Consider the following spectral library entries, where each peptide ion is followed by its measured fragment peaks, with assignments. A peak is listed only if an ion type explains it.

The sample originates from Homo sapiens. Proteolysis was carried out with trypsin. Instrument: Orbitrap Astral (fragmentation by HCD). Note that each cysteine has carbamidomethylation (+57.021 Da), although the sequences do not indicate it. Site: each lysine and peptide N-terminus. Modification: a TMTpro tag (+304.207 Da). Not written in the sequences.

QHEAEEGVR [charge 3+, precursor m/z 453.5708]
110.071 | 100 <immonium H>
157.107 | 7 <y1-H2O+>
175.119 | 26 <y1+>
239.112 | 10 <int HE-CO>
257.159 | 6 <y2-NH3+>
267.109 | 16 <int HE>
285.669 | 24 <b2++>
316.114 | 11 <int EEG>
331.209 | 7 <y3+>
350.188 | 17 <b3++>
405.277 | 27 <a1+>
433.273 | 69 <b1+>
443.223 | 8 <y4-NH3+>
450.230 | 19 <b5++>
460.250 | 27 <y4+>
542.332 | 9 <a2+>
570.335 | 10 <b2+>
589.292 | 15 <y5+>
660.329 | 45 <y6+>
771.360 | 6 <y7-H2O+>
789.374 | 13 <y7+>
926.432 | 15 <y8+>
Est. probability: 99%

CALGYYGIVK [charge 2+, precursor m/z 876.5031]
136.075 | 30 <immonium Y>
305.217 | 61 <intact tag>
384.153 | 15 <int GYY>
437.248 | 30 <a1+>
451.319 | 88 <y1+>
465.246 | 75 <b1+>
508.285 | 13 <a2+>
536.282 | 66 <b2+>
550.387 | 56 <y2+>
621.374 | 31 <a3+>
649.364 | 76 <b3+>
663.480 | 20 <y3+>
706.387 | 50 <b4+>
720.496 | 100 <y4+>
869.452 | 46 <b5+>
883.550 | 34 <y5+>
1032.511 | 37 <b6+>
1089.537 | 61 <b7+>
1103.639 | 32 <y7+>
1216.714 | 13 <y8+>
Est. probability: 99%

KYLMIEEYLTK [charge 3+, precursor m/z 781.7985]
136.076 | 27 <immonium Y>
305.213 | 44 <intact tag>
369.265 | 29 <b1++>
450.791 | 13 <b2++>
451.317 | 100 <y1+>
507.334 | 45 <b3++>
552.369 | 47 <y2+>
572.856 | 39 <b4++>
629.394 | 28 <b5++>
665.453 | 32 <y3+>
693.911 | 25 <b6++>
758.441 | 82 <b7++>
828.515 | 24 <y4+>
957.558 | 29 <y5+>
1086.595 | 21 <y6+>
1144.712 | 34 <b4+>
Est. probability: 99%